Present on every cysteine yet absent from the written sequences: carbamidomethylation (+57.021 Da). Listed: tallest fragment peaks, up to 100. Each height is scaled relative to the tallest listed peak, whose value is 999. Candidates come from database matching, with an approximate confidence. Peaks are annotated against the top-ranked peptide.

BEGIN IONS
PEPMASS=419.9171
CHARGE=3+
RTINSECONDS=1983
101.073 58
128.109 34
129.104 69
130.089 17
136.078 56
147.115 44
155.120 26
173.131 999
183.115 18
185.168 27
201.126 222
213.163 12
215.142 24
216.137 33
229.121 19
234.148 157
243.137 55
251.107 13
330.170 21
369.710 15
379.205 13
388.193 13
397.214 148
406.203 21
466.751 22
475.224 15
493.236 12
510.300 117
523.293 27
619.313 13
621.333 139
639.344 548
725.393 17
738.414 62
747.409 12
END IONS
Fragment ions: 619.31 is y5, 747.41 is y6, 466.75 is y8^2, 523.29 is y9^2, 213.16 is b2, 185.17 is a2, 101.07 is Imm-Q
Matches:
  VLIGQKEDISR	fairly high
Modified residues: none | Chemical formula: C54H96N16O18 | Theoretical neutral mass: 1256.7089 Da | Mass error: +16.4 ppm | Cleavages seen: 4 of 10 | Residues whose order the peaks leave open: V1-L2, G4-Q5, E7-R11
Likely interfering peptide: TVELYSK/2 at m/z 420.23, with 147.12 is y1, 201.13 is b2, 234.15 is y2, 330.17 is b3, 397.21 is y3, 510.30 is y4, 639.34 is y5, 738.41 is y6

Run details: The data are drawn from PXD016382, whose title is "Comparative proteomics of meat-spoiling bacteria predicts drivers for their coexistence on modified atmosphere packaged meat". Sample details: material: bacterial cells; medium: meat simulation medium; time: exponential growth phase. Proteolysis: trypsin. Tandem mass spectra were obtained on Q Exactive HF-X by means of HCD fragmentation.